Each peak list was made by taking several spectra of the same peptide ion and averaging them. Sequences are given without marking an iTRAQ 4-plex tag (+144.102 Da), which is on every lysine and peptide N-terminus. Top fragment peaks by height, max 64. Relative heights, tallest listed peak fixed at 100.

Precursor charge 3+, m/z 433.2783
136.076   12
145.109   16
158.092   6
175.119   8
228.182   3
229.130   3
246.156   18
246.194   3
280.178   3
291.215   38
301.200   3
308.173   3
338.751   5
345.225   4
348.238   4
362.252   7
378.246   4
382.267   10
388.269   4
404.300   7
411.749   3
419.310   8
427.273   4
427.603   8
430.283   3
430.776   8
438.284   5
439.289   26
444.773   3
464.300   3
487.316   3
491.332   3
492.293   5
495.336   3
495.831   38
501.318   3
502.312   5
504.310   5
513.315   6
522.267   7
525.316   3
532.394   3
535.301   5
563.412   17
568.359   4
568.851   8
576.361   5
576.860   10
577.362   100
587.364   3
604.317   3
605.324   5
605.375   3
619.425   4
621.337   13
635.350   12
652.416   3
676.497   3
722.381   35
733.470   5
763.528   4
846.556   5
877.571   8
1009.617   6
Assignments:
ion	m/z
y(1)	291.215
y(2)	563.412
y(3)	676.497
y(3)^2+	338.751
y(4)	763.528
y(4)^2+	382.267
y(5)	877.571
y(5)^2+	439.289
y(6)^2+	495.831
b(1)	308.173
b(3)	535.301
b(6)^2+	504.310
y(5)-H2O^2+	430.283
y(5)-NH3^2+	430.776
y(6)-NH3^2+	487.316
b(4)-H2O	604.317
a(1)	280.178
parent-H2O^3+	427.273
parent-NH3^3+	427.603
NSIK internal	587.364
immonium Y	136.076
whole tag	145.109
Likeliest peptide: YLNSIKK
P(correct): 99%
Modifications: only the fixed ones
Formula: C52[13C]9H104N13[15N]3O14
Calculated monoisotopic mass: 1296.8131 Da
Explained intensity: 39%
Order not shown by the fragments: none

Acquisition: The sample was prepared from Plasmodium falciparum. Fragmentation = HCD.